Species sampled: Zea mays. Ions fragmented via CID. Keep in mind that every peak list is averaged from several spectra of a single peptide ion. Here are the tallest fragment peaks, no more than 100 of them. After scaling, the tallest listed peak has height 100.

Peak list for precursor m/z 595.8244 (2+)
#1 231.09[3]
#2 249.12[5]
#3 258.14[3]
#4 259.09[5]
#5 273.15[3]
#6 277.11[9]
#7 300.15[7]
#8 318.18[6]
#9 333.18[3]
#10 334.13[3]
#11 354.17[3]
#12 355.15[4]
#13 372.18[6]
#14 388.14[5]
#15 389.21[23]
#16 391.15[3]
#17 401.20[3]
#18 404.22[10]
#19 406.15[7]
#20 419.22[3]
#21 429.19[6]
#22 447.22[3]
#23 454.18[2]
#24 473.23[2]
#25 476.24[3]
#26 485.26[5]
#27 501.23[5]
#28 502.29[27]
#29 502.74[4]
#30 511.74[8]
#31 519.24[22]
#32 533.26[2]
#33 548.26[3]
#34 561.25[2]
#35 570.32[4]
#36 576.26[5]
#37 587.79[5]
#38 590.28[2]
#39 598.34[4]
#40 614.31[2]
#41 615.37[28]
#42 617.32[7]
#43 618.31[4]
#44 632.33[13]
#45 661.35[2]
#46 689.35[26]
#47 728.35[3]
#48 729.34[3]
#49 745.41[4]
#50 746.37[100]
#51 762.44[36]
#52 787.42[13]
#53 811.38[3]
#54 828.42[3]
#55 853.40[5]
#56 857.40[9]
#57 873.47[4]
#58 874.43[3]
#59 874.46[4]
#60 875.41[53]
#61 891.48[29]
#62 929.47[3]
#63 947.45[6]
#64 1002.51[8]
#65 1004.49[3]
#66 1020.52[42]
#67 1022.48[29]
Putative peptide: AVEEFLINQK - 99%
Formula: C54H87N13O17 | Calculated mass: 1189.6343 Da | Intensity explained: 46% | Stretches of unproven order: A1-V2, N8-K10
Assigned peaks: 389.21 y3, 502.29 y4, 615.37 y5, 762.44 y6, 891.48 y7, 1020.52 y8, 300.15 b3, 429.19 b4, 576.26 b5, 689.35 b6, 258.14 y2-NH3, 372.18 y3-NH3, 485.26 y4-NH3, 598.34 y5-NH3, 745.41 y6-NH3, 873.47 y7-H2O, 874.46 y7-NH3, 1002.51 y8-H2O, 401.20 a4, 548.26 a5, 661.35 a6, 388.14 int(EEF-H2O), 406.15 int(EEF), 519.24 int(EEFL)